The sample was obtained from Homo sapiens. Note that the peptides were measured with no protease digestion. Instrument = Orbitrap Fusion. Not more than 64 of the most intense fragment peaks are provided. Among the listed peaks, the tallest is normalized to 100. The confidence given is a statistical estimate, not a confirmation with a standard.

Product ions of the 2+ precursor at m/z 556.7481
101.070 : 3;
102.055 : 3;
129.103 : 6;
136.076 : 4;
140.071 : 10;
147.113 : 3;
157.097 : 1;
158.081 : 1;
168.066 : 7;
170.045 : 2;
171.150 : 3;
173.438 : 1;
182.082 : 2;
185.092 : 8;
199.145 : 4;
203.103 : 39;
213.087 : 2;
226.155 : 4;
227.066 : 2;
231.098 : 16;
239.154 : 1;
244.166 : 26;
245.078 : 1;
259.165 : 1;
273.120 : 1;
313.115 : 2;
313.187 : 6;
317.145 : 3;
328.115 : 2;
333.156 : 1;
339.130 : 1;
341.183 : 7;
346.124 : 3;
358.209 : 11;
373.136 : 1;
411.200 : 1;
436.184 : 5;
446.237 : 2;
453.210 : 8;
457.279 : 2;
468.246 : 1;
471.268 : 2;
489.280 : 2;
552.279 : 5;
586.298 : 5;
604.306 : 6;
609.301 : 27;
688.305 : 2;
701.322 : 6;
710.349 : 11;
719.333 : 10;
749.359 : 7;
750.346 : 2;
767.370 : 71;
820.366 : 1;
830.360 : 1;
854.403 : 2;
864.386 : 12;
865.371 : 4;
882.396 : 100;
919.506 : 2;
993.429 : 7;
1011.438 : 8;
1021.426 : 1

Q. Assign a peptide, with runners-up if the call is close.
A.
- TEDGTGVRDY: 99%

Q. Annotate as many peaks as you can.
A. 182.08 = y1 | 453.21 = y3 | 552.28 = y4 | 609.30 = y5 | 710.35 = y6 | 767.37 = y7 | 882.40 = y8 | 1011.44 = y9 | 231.10 = b2 | 346.12 = b3 | 436.18 = y3-NH3 | 749.36 = y7-H2O | 750.35 = y7-NH3 | 864.39 = y8-H2O | 865.37 = y8-NH3 | 993.43 = y9-H2O | 213.09 = b2-H2O | 328.12 = b3-H2O | 203.10 = a2 | 129.10 = int(GV-CO) | 157.10 = int(GV) | 227.07 = int(ED-H2O) | 245.08 = int(ED) | 102.06 = immonium E | 136.08 = immonium Y

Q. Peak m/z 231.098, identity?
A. The signal at m/z 231.098 is annotated b2: the first 2 residues (TE), charge 1+.

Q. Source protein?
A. UDP-glucose 4-epimerase (GALE, Q14376), residues 232 to 241.